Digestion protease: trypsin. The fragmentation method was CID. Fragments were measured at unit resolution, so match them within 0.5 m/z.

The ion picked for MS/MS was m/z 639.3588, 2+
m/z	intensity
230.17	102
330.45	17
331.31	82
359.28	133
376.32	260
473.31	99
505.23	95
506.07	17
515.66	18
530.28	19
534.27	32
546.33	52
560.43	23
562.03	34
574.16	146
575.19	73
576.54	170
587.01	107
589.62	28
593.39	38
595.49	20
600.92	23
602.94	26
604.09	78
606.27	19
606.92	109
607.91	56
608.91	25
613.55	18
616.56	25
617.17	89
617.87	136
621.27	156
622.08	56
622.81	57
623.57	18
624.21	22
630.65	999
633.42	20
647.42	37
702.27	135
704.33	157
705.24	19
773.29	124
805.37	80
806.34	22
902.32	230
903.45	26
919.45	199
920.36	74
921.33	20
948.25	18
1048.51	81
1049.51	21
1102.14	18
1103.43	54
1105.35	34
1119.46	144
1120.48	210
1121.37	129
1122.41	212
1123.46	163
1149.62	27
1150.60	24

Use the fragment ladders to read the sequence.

With m/z 639.3588 and charge 2+, the precursor has a neutral mass of 1276.703 Da.

y ladder, read from the C-terminal end, beginning with water plus a proton (19.018):
y1 376.32: +357.30 = K(+229.16)
y2 505.23: +128.91 = E
y4 647.42: +142.19 = tentatively A + A
y5 704.33: +56.91 = G
y6 805.37: +101.04 = T
y7 919.45: +114.08 = N
Final y -> MH+: 358.26 = E with the terminal +229.16

b ladder, starting at 1.007 for a proton, read from the N-terminus:
b1 359.28: +358.27 = E with the terminal +229.16
b2 473.31: +114.03 = N
b3 574.16: +100.85 = T
b 702.27: +128.11 = a gap that fits Q, or A + G (order open)
b 773.29: +71.02 = A
b 902.32: +129.03 = E
From the final b ion to the whole peptide (MH+ minus water): 357.38 = K(+229.16)

Across the two ladders, b 702.27 to the complement of y 647.42: 70.97 = A

Sequence matched: [TMT6plex]-ENTGAAEK[TMT6plex] (theoretical mass 1276.703 Da).

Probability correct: 99%
Assigned peaks: 376.32 y1 | 505.23 y2 | 647.42 y4 | 704.33 y5 | 805.37 y6 | 919.45 y7 | 359.28 b1 | 473.31 b2 | 574.16 b3 | 702.27 b5 | 773.29 b6 | 902.32 b7 | 546.33 a3 | 630.65 p-18(2+) | 506.07 y2+i | 575.19 b3+i | 705.24 y5+i | 806.34 y6+i | 903.45 b7+i | 920.36 y7+i